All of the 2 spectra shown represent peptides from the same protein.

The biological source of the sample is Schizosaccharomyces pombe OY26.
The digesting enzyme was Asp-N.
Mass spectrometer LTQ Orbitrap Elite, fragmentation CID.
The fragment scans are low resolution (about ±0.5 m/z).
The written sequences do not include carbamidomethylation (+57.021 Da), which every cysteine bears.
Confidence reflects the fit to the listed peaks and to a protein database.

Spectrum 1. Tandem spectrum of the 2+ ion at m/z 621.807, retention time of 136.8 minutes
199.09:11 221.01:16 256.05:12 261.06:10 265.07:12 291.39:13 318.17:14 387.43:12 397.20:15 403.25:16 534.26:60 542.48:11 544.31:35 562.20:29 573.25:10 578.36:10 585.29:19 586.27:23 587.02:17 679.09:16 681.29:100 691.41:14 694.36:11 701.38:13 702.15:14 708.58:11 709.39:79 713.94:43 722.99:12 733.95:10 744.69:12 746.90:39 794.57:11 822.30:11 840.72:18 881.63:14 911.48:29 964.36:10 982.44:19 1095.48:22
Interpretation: DVFSLFMAALE (almost certain, 99%)
Matched peaks:
261.06: y2
403.25: y4
534.26: y5
544.31: b5-H2O
562.20: b5
681.29: y6
691.41: b6-H2O
709.39: b6
794.57: y7
911.48: b8
982.44: b9
1095.48: b10

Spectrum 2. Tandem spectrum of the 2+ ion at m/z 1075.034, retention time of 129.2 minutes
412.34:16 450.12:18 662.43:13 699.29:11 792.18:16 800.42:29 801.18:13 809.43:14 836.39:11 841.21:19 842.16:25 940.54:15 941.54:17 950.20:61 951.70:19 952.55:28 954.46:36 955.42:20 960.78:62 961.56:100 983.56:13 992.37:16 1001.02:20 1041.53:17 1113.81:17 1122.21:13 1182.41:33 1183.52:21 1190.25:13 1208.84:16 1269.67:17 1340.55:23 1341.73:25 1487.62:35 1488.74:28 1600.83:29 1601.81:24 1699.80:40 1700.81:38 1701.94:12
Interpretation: DLPEGKWNELSAFLVQATM (almost certain, 99%)
Matched peaks:
450.12: y4
662.43: y6
809.43: y7
940.54: b8
950.20: b17(2+)
960.78: y17(2+)
1182.41: b10
1183.52: b10 isotope
1269.67: b11
1340.55: b12
1487.62: b13
1488.74: b13 isotope
1600.83: b14
1601.81: b14 isotope
1699.80: b15
1700.81: b15 isotope

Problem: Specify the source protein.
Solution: Probable importin subunit beta-4 (kap123, O60100).

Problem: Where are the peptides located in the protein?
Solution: DLPEGKWNELSAFLVQATM (115-133), DVFSLFMAALE (894-904).

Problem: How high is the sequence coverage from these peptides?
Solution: 30 of 1067 residues; coverage 3%.